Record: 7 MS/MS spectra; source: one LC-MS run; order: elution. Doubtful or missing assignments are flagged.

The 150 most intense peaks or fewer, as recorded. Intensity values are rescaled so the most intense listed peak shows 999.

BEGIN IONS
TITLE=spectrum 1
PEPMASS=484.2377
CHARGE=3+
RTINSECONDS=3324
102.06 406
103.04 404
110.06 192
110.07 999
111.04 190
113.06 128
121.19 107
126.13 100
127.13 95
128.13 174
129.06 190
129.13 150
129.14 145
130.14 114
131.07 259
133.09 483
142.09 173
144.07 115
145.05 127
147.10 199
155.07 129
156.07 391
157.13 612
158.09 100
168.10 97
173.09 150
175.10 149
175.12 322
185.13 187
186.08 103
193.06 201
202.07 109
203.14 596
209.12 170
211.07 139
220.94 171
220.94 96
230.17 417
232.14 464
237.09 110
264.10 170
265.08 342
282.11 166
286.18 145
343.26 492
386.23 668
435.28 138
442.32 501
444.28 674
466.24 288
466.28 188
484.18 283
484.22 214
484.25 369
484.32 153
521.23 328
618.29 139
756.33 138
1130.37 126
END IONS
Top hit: (tmt)-IVHSS(ph)PSSDGR (confidence 0.60); or (tmt)-IVHS(ph)SPSSDGR (confidence 0.40)
Same sequence; the site is what is uncertain.
Fragment annotation under the best match: 110.07 immonium H; 442.32 b(2); 343.26 b(1); 232.14 y(2); 230.17 cleaved tag; 521.23 y(5); 175.12 y(1); 128.13 tag reporter; 129.13 tag reporter; 129.14 tag reporter; 618.29 y(6); 130.14 tag reporter; 126.13 tag reporter; 158.09 y(1)-NH3; 127.13 tag reporter

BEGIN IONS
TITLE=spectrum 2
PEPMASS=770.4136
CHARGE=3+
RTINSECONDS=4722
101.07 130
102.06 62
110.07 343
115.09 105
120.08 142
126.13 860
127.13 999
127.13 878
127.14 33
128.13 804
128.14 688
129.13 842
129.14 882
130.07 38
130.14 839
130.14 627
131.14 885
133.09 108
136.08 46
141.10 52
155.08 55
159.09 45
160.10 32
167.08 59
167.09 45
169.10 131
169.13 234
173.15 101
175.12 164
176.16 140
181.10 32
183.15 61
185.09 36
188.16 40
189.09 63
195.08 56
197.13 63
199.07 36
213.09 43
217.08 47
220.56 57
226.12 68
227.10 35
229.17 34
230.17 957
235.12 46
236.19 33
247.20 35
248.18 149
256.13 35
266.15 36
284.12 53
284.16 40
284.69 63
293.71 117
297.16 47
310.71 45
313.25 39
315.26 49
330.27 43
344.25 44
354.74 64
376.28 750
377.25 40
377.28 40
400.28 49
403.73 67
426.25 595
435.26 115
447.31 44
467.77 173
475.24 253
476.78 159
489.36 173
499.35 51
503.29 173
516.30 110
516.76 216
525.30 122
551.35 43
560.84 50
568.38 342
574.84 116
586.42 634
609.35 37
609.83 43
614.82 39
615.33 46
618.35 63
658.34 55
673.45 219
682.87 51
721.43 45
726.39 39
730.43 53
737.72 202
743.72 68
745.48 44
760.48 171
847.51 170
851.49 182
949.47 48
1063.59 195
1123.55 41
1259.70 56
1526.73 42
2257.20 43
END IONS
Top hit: (tmt)-RIS(ph)PADTPVSESSSPLK(tmt) (confidence 0.99)
Monoisotopic mass: 2308.2081 Da
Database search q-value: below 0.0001
Fragment annotation: 127.13 tag reporter; 230.17 cleaved tag; 131.14 tag reporter; 129.14 tag reporter; 127.13 tag reporter; 126.13 tag reporter; 129.13 tag reporter; 130.14 tag reporter; 128.13 tag reporter; 376.28 y(1); 128.14 tag reporter; 586.42 y(3); 130.14 tag reporter; 426.25 b(6)-H3PO4²⁺; 568.38 b(3)-H3PO4; 475.24 b(6)²⁺; 169.13 int. PV-CO; 673.45 y(4); 516.76 b(7)-H2O²⁺; 1063.59 y(8); 851.49 b(6)-H3PO4; 489.36 y(2); 760.48 y(5); 847.51 y(6); 476.78 b(7)-H3PO4²⁺; 169.10 int. PA; 525.30 b(8)-H3PO4²⁺; 293.71 y(3)²⁺; 574.84 b(9)-H3PO4²⁺; 189.09 int. DT-CO; 284.69 b(3)-H3PO4²⁺; 618.35 b(10)-H3PO4²⁺; 197.13 int. PV; 102.06 immonium E; 167.08 int. SP-H2O; 1259.70 y(10); 658.34 b(10)-H2O²⁺; 284.12 int. PAD; 141.10 int. PA-CO; 682.87 b(11)-H3PO4²⁺; 949.47 b(6); 217.08 int. DT; 377.28 y(1)+i; 284.16 int. PVS; 614.82 b(9)-H2O²⁺; 726.39 b(12)-H3PO4²⁺; 199.07 int. DT-H2O; 266.15 int. PVS-H2O; 185.09 int. SP; 127.14 tag reporter

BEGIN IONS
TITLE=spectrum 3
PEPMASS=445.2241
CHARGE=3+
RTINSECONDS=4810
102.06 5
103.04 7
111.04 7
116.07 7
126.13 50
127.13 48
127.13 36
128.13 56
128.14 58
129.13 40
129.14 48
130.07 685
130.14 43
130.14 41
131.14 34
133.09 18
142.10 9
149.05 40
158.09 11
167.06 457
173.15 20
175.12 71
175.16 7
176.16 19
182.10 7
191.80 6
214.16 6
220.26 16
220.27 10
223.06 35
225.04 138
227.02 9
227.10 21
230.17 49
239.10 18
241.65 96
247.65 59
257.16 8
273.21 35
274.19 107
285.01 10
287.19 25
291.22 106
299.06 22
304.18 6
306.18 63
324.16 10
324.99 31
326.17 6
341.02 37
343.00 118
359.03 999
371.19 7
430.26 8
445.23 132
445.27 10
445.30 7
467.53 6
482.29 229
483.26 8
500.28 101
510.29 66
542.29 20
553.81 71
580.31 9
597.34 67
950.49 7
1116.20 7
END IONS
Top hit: (tmt)-GWS(ph)PPPEVR (confidence 0.90)
Monoisotopic mass: 1332.6430 Da
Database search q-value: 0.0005
Fragment annotation: 445.23 precursor³⁺; 274.19 y(2); 500.28 y(4); 175.12 y(1); 597.34 y(5); 128.14 tag reporter; 128.13 tag reporter; 126.13 tag reporter; 230.17 cleaved tag; 129.14 tag reporter; 127.13 tag reporter; 130.14 tag reporter; 130.14 tag reporter; 129.13 tag reporter; 127.13 tag reporter; 131.14 tag reporter; 287.19 b(1); 542.29 b(3)-H3PO4; 158.09 y(1)-NH3; 580.31 y(5)-NH3; 257.16 y(2)-NH3; 483.26 y(4)-NH3; 102.06 immonium E

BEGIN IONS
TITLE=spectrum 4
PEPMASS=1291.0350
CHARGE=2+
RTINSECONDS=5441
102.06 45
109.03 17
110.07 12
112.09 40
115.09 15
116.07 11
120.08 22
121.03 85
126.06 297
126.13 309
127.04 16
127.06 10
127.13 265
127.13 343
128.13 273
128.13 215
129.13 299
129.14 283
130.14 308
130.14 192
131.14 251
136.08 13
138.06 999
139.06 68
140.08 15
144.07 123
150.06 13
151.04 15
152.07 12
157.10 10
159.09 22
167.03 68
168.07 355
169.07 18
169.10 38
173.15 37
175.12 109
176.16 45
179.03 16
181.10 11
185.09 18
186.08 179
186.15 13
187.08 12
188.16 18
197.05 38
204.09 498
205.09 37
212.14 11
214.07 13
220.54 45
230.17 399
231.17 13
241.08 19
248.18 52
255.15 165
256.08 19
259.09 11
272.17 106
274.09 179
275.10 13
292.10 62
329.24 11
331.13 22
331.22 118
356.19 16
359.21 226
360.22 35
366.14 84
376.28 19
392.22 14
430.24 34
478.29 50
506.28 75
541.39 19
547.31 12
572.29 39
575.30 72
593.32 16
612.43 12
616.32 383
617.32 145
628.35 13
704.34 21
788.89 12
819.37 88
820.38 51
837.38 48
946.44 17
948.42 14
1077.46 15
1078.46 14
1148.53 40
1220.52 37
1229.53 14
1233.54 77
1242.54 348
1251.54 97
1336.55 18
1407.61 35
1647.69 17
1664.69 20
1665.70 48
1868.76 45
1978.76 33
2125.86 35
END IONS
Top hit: (tmt)-EFS(ph)EDEEEETTSQDWGTPR (confidence 0.85); or (tmt)-EFSEDEEEET(ph)TSQDWGTPR (confidence 0.05); or (tmt)-EFSEDEEEETT(ph)SQDWGTPR (confidence 0.05)
Same sequence; the site is what is uncertain.
Monoisotopic mass: 2580.0380 Da
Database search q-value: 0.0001
Fragment annotation under the best match: 230.17 cleaved tag; 616.32 y(5); 127.13 tag reporter; 126.13 tag reporter; 130.14 tag reporter; 129.13 tag reporter; 129.14 tag reporter; 128.13 tag reporter; 127.13 tag reporter; 131.14 tag reporter; 359.21 b(1); 128.13 tag reporter; 130.14 tag reporter; 255.15 y(2)-NH3; 617.32 y(5)+i; 331.22 a(1); 175.12 y(1); 272.17 y(2); 819.37 b(5)-H3PO4; 506.28 b(2); 575.30 b(3)-H3PO4; 820.38 b(5)-H3PO4+i; 478.29 a(2); 102.06 immonium E; 1148.53 y(10); 112.09 immonium R-NH3; 360.22 b(1)+i; 430.24 y(4); 159.09 immonium W; 120.08 immonium F; 331.13 int. SQD; 704.34 b(4)-H3PO4; 1647.69 y(14)-NH3; 946.44 y(8); 356.19 y(3)-NH3; 1077.46 b(7)-H3PO4; 948.42 b(6)-H3PO4; 1078.46 b(7)-H3PO4+i; 231.17 cleaved tag+i

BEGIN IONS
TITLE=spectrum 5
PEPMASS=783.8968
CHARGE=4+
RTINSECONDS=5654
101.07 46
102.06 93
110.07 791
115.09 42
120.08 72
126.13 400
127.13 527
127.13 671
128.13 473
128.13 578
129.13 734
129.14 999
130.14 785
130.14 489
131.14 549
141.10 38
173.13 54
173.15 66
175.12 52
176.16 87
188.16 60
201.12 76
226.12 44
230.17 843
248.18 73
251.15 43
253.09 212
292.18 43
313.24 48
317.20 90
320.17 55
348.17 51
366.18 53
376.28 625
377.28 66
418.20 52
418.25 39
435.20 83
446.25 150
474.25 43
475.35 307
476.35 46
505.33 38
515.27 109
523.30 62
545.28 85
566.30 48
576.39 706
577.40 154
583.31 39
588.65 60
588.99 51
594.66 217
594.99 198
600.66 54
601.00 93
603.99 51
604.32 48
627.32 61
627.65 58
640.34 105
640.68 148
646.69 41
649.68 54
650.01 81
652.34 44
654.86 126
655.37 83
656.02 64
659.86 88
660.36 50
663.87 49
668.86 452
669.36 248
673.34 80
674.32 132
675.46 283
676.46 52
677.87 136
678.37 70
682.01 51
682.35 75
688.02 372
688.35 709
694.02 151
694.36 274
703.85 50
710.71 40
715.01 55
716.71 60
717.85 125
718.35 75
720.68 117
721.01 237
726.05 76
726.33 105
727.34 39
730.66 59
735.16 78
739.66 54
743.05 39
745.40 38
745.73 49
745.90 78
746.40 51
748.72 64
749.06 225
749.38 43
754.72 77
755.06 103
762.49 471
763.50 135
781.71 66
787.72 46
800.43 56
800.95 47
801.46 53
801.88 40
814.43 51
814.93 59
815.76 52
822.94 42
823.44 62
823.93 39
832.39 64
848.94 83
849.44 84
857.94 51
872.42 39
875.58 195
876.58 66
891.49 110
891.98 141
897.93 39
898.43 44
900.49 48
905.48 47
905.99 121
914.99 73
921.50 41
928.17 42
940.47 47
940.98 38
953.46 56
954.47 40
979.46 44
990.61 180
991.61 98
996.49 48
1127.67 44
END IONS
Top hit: (tmt)-SES(ph)TSEFK(tmt)PGHS(ph)LHDLSVTVK(tmt) (confidence 0.75); or (tmt)-SESTS(ph)EFK(tmt)PGHS(ph)LHDLSVTVK(tmt) (confidence 0.15); or (tmt)-SEST(ph)SEFK(tmt)PGHS(ph)LHDLSVTVK(tmt) (confidence 0.10)
Same sequence; the site is what is uncertain.
Fragment annotation under the best match: 129.14 tag reporter; 230.17 cleaved tag; 110.07 immonium H; 130.14 tag reporter; 129.13 tag reporter; 576.39 y(3); 127.13 tag reporter; 376.28 y(1); 128.13 tag reporter; 131.14 tag reporter; 127.13 tag reporter; 130.14 tag reporter; 128.13 tag reporter; 762.49 y(5); 668.86 b(8)-H3PO4²⁺; 126.13 tag reporter; 475.35 y(2); 675.46 y(4); 669.36 b(8)-H3PO4²⁺+i; 875.58 y(6); 990.61 y(7); 577.40 y(3)+i; 446.25 b(2); 763.50 y(5)+i; 717.85 b(8)²⁺; 515.27 b(3)-H3PO4; 991.61 y(7)+i; 102.06 immonium E; 317.20 b(1); 745.90 b(10)-H3PO4²⁺; 718.35 b(8)²⁺+i; 120.08 immonium F; 377.28 y(1)+i; 876.58 y(6)+i; 832.39 b(6)-H3PO4; 814.93 b(11)-H3PO4²⁺+i; 366.18 int. LHD; 676.46 y(4)+i; 746.40 b(10)-H3PO4²⁺+i; 814.43 b(11)-H3PO4²⁺; 476.35 y(2)+i; 898.43 b(12)-H3PO4²⁺+i; 1127.67 y(8); 979.46 b(7)-H3PO4; 897.93 b(12)-H3PO4²⁺; 418.25 a(2)

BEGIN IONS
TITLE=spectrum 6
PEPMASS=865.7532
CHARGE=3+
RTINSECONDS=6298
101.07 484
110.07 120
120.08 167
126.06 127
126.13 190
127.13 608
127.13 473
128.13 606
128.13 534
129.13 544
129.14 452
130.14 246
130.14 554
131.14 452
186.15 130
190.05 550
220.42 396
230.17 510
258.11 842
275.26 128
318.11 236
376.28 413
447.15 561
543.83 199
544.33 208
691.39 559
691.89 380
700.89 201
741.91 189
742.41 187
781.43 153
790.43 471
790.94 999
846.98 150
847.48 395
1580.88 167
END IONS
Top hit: (ac)-M(ox)QEMNLLPTPES(ph)PVTRQEK(tmt) (confidence 0.95)
Monoisotopic mass: 2594.2324 Da
Fragment annotation: 258.11 int. QE; 127.13 tag reporter; 128.13 tag reporter; 447.15 b(3); 691.39 y(10)-H3PO4²⁺; 130.14 tag reporter; 190.05 b(1); 129.13 tag reporter; 128.13 tag reporter; 230.17 cleaved tag; 101.07 immonium Q; 127.13 tag reporter; 790.43 y(12)-H3PO4²⁺; 129.14 tag reporter; 131.14 tag reporter; 376.28 y(1); 691.89 y(10)-H3PO4²⁺+i; 130.14 tag reporter; 318.11 b(2); 544.33 y(7)²⁺+i; 543.83 y(7)²⁺; 126.13 tag reporter; 741.91 y(11)-H3PO4²⁺; 742.41 y(11)-H3PO4²⁺+i; 846.98 y(13)-H3PO4²⁺

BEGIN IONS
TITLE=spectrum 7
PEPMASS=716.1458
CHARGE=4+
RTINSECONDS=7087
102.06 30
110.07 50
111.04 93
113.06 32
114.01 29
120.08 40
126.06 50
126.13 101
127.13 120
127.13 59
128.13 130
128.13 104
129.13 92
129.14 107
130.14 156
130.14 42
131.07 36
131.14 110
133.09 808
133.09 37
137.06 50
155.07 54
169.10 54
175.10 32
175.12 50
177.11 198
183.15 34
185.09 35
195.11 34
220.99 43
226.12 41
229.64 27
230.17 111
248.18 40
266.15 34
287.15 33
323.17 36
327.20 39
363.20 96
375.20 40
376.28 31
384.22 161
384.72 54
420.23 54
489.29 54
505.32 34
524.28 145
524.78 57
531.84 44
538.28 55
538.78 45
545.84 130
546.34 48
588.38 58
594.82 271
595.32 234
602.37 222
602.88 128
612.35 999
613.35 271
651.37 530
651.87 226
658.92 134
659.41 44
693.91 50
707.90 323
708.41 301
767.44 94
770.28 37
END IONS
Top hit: (tmt)-SRQPS(ph)PLLLLPPPAGLTSDPGPSVR (confidence 0.85); or (tmt)-S(ph)RQPSPLLLLPPPAGLTSDPGPSVR (confidence 0.05)
Same sequence; the site is what is uncertain.
Monoisotopic mass: 2860.5415 Da
Fragment annotation under the best match: 612.35 y(6); 651.37 b(9)²⁺; 707.90 b(10)²⁺; 708.41 b(10)²⁺+i; 594.82 b(8)²⁺; 613.35 y(6)+i; 595.32 b(8)²⁺+i; 651.87 b(9)²⁺+i; 602.37 b(9)-H3PO4²⁺; 384.22 b(5)-H3PO4²⁺; 130.14 tag reporter; 658.92 b(10)-H3PO4²⁺; 128.13 tag reporter; 545.84 b(8)-H3PO4²⁺; 602.88 b(9)-H3PO4²⁺+i; 127.13 tag reporter; 230.17 cleaved tag; 131.14 tag reporter; 129.14 tag reporter; 128.13 tag reporter; 126.13 tag reporter; 363.20 int. PPPA; 767.44 b(5)-H3PO4; 129.13 tag reporter; 127.13 tag reporter; 538.28 b(7)²⁺; 169.10 int. PA; 420.23 int. PPPAG; 384.72 b(5)-H3PO4²⁺+i; 489.29 b(7)-H3PO4²⁺; 175.12 y(1); 546.34 b(8)-H3PO4²⁺+i; 538.78 b(7)²⁺+i; 659.41 b(10)-H3PO4²⁺+i; 130.14 tag reporter; 226.12 int. QP; 323.17 int. PPAG; 185.09 int. PS; 266.15 int. PPA; 195.11 int. PP; 229.64 y(4)²⁺

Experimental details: Sample organism: Mus musculus. Urea lysis, trypsin digestion, TMT 6/10-plex labelling, pTyr IP plus IMAC, pSer/pThr motif IP, high-pH fractionation, Fe-NTA; nanoLC-MS/MS on Q Exactive Plus/HF-X Orbitrap, HCD. The proteins were cleaved with trypsin. For these spectra the fragmentation method was HCD.